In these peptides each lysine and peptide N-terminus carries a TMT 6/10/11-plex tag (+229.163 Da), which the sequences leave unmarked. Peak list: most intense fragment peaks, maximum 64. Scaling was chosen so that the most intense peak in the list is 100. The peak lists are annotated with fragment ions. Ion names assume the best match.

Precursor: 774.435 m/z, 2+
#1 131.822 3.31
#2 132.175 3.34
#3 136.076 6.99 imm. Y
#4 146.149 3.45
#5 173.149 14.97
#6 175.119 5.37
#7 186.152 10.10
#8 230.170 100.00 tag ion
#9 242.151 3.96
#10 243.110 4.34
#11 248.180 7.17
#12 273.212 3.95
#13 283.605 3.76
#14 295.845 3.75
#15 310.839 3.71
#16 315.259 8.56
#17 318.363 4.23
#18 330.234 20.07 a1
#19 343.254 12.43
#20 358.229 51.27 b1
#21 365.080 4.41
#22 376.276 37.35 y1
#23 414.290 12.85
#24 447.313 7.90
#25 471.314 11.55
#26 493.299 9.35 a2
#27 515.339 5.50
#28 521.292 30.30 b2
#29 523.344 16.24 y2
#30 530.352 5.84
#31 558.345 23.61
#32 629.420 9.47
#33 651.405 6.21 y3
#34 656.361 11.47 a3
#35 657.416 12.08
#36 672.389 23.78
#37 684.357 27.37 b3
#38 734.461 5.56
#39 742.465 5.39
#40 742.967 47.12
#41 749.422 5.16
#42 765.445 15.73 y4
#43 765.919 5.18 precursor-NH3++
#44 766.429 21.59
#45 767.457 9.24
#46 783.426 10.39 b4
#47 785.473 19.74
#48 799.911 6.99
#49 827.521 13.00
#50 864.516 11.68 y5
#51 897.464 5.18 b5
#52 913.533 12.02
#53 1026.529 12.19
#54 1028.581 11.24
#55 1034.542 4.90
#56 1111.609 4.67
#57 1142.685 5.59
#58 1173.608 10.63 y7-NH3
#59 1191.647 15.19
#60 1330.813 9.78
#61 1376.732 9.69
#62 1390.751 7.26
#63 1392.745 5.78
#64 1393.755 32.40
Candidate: QYYVNQFK - secure, 99%
PTMs: only the fixed ones | Bond coverage: 7 of 7 | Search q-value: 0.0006 | Protein's organism: Canis lupus | Measured neutral mass: 1546.855 Da | Stretches of unproven order: none

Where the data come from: Taxon: Canis lupus familiaris. APEX2 biotin-phenol labelling, SP3 digestion with trypsin, TMT10plex labelling, high-pH fractionation into 6 fractions, nanoLC on Orbitrap Fusion Lumos, data-dependent acquisition. Conditions of this sample: strain: MDCK-II. Protease for the digest: trypsin. Mass spectrometer: Orbitrap Fusion Lumos.